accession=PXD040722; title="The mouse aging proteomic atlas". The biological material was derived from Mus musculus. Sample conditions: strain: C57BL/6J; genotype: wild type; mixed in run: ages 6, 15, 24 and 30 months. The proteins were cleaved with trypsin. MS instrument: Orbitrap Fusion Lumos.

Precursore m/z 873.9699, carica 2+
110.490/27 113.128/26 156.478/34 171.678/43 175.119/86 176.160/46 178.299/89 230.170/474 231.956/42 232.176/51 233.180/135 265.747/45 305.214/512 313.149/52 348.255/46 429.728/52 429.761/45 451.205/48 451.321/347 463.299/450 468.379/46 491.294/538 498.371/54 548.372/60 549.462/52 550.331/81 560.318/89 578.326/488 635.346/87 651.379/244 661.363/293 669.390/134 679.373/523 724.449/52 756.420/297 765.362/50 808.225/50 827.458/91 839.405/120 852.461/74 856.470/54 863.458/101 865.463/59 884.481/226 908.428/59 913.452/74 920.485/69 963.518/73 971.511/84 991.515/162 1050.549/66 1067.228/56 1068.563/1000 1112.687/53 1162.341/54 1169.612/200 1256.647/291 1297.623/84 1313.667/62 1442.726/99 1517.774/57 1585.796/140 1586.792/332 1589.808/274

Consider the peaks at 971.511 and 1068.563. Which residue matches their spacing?
Difference 97.052, in line with proline (P) (residue mass 97.053).

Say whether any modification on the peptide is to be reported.
Yes, it is modified: a TMTpro tag on the N-terminus, dioxidation on W9 and a TMTpro tag on K10.

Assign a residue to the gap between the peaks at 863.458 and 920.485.
Between the peaks lies a gap of 57.027, matching glycine (G), for which the residue mass is 57.021.

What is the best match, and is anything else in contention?
(tmtpro)-WSTPSGASW(diox)K(tmtpro)
ID confidence: highly likely, 90%
Runners-up: none in contention

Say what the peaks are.
1068.563 = y7, 491.294 = b1, 679.373 = b3, 305.214 = cleaved tag, 578.326 = b2, 463.299 = a1, 451.321 = y1, 756.420 = y3, 661.363 = b3-H2O, 1256.647 = y9, 651.379 = a3, 884.481 = y5, 1169.612 = y8, 991.515 = b7, 669.390 = y2, 863.458 = b5, 827.458 = y4, 560.318 = b2-H2O, 971.511 = y6, 550.331 = a2, 963.518 = a7, 920.485 = b6, 1050.549 = y7-H2O, 865.463 = precursor-NH3²⁺, 313.149 = PSGA internal